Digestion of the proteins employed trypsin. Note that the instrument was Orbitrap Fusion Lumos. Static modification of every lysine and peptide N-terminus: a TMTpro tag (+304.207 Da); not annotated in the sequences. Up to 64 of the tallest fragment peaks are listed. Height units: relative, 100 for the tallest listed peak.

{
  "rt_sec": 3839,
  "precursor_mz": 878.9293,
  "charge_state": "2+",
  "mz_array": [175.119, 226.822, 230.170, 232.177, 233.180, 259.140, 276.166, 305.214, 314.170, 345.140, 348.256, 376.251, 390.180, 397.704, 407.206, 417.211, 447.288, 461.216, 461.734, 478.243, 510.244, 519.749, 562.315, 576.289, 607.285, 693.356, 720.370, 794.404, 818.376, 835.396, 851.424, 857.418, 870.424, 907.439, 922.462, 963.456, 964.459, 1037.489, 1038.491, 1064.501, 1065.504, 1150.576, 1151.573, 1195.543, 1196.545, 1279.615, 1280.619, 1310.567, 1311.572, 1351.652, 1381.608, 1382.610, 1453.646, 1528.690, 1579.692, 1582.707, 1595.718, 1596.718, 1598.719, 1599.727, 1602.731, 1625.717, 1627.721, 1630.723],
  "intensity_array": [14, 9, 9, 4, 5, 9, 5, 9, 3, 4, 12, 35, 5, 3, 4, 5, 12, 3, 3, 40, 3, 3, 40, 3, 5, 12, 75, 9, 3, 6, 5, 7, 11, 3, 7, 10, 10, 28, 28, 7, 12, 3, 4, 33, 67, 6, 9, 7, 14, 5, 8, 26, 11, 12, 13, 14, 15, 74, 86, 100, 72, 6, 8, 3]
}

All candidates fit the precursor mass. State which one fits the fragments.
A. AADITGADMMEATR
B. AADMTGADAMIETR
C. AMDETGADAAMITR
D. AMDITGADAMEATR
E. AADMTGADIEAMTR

Candidate E, AADMTGADIEAMTR. Match counts for b and y ions: 10 for A, 17 for B, 4 for C, 7 for D and 22 for E.

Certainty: firm
Explained peaks:
| m/z | ion |
|---|---|
| 175.119 | y1 |
| 276.166 | y2 |
| 407.206 | y3 |
| 478.243 | y4 |
| 607.285 | y5 |
| 720.370 | y6 |
| 835.396 | y7 |
| 963.456 | y9 |
| 1064.501 | y10 |
| 1195.543 | y11 |
| 1310.567 | y12 |
| 1381.608 | y13 |
| 376.251 | b1 |
| 447.288 | b2 |
| 562.315 | b3 |
| 693.356 | b4 |
| 794.404 | b5 |
| 851.424 | b6 |
| 922.462 | b7 |
| 1037.489 | b8 |
| 1150.576 | b9 |
| 1279.615 | b10 |
| 259.140 | y2-NH3 |
| 390.180 | y3-NH3 |
| 461.216 | y4-NH3 |
| 818.376 | y7-NH3 |
| 348.256 | a1 |
| 870.424 | prec-NH3²⁺ |
| 314.170 | internal IEA |
| 345.140 | internal TGAD |
| 305.214 | cleaved tag |
| 964.459 | y9 isotope |
| 1038.491 | b8 isotope |
| 1151.573 | b9 isotope |